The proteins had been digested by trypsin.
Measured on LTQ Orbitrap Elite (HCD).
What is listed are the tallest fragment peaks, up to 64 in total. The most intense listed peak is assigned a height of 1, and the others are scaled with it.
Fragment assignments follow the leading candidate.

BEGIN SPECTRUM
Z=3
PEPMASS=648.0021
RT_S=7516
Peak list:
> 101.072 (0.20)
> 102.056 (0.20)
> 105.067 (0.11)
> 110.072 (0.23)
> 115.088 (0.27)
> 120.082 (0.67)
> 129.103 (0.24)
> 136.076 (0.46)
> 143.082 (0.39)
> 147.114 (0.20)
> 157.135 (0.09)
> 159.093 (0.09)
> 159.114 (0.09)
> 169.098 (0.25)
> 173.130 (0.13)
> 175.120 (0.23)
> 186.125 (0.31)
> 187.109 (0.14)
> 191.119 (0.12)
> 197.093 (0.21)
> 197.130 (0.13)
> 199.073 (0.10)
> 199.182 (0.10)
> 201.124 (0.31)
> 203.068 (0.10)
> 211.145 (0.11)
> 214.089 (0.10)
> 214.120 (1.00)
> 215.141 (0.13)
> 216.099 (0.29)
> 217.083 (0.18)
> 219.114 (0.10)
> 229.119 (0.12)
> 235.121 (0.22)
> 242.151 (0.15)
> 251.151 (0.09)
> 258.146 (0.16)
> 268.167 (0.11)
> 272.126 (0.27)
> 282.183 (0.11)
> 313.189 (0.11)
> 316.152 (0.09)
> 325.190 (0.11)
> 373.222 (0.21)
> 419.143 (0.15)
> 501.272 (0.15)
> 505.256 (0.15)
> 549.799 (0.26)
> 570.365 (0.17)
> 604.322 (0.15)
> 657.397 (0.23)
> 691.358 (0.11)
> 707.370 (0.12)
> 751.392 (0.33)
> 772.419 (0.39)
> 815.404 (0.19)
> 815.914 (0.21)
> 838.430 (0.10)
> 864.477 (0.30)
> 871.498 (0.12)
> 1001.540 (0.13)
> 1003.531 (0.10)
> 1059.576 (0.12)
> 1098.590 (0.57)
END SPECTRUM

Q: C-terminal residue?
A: Arginine, written R.

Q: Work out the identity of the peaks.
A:
mz,ion
175.12,y1
505.26,y4
604.32,y5
751.39,y6
864.48,y7
1001.54,y8
501.27,y8^2+
1098.59,y9
549.80,y9^2+
707.37,y12^2+
815.40,y14^2+
214.12,b2
313.19,b3
197.09,b2-17
186.13,a2
316.15,internal VSE
419.14,internal SESD
102.06,immonium E
110.07,immonium H
120.08,immonium F
159.09,immonium W

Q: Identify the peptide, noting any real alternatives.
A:
  VNVSESDLPHLFVWSGR - 99%
Further peaks fit a co-eluting peptide: AAELSVALQSTVDSPLNVK, charge 3, m/z 648.03; its peaks: b2 143.08, y1 147.11, b3 272.13, y5 570.37, y6 657.40, y7 772.42, y8 871.50, y10 1059.58